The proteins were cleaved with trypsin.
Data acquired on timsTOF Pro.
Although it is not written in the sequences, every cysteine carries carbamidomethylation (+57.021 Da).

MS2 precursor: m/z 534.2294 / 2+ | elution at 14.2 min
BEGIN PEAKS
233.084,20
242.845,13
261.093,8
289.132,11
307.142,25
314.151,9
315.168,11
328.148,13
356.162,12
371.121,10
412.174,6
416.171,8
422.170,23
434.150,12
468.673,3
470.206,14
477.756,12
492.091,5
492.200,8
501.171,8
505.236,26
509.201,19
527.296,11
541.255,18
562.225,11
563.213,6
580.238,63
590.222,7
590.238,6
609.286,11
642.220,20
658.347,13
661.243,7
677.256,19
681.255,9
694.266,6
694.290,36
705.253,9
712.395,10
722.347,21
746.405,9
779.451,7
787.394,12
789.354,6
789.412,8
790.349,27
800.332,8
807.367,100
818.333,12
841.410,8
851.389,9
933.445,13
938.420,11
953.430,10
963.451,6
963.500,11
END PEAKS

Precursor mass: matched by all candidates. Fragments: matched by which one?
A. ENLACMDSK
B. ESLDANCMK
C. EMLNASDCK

Candidate C: EMLNASDCK. Matched b and y ions stand at 1 for A, 2 for B and 8 for C.

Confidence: very high, 99%
Fragment annotation: 307.142 = y2, 422.170 = y3, 509.201 = y4, 580.238 = y5, 694.290 = y6, 807.367 = y7, 938.420 = y8, 261.093 = b2, 289.132 = y2-H2O, 562.225 = y5-H2O, 563.213 = y5-NH3, 677.256 = y6-NH3, 789.354 = y7-H2O, 790.349 = y7-NH3, 356.162 = b3-H2O, 470.206 = b4-H2O